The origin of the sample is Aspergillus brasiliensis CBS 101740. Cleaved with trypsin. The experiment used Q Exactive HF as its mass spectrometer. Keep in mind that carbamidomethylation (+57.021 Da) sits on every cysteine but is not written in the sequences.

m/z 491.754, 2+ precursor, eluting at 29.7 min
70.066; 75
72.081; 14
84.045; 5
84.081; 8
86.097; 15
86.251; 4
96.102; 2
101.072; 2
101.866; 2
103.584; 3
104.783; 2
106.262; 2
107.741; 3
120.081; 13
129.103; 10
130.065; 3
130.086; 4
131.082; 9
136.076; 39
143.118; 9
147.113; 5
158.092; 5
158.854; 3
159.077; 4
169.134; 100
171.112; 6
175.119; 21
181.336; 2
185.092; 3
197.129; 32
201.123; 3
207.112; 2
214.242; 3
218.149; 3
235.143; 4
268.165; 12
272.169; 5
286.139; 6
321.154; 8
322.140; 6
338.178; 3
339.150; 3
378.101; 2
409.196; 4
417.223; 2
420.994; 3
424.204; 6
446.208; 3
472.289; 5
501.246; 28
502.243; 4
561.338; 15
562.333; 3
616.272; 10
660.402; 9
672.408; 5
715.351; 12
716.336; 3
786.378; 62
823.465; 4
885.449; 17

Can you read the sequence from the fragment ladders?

Taking the precursor at m/z 491.754 with its charge of 2+, we get a neutral mass of 981.493 Da.

y-ion series, C-terminus onward, starting at 19.018 (water plus a proton):
y1 175.119: +156.101 = R
y2 338.178: +163.059 = Y
y3 501.246: +163.068 = Y
y4 616.272: +115.026 = D
y6 786.378: +170.106 = a mass that would fit A + V, or G + L/I
y7 885.449: +99.071 = V
MH+ minus the last y ion: 97.05 = P

b series, N-terminal residue first, counted from a proton (1.007):
b2 197.129: +196.122 = a mass that would fit P + V
b3 268.165: +71.036 = A

From b 268.165, y 616.272 and the neutral mass: 99.07 = V

The peptide assignment is PVAVDYYR, for which the calculated mass is 981.492 Da.

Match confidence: 99%
Assigned peaks: imm. P at 70.066, imm. V at 72.081, imm. Y at 136.076, internal VA-CO at 143.118, y1-NH3 at 158.092, a2 at 169.134, internal VA at 171.112, y1 at 175.119, b2 at 197.129, b3 at 268.165, internal AVD at 286.139, y2-NH3 at 321.154, y2 at 338.178, y3 at 501.246, y4 at 616.272, y6 at 786.378, y7 at 885.449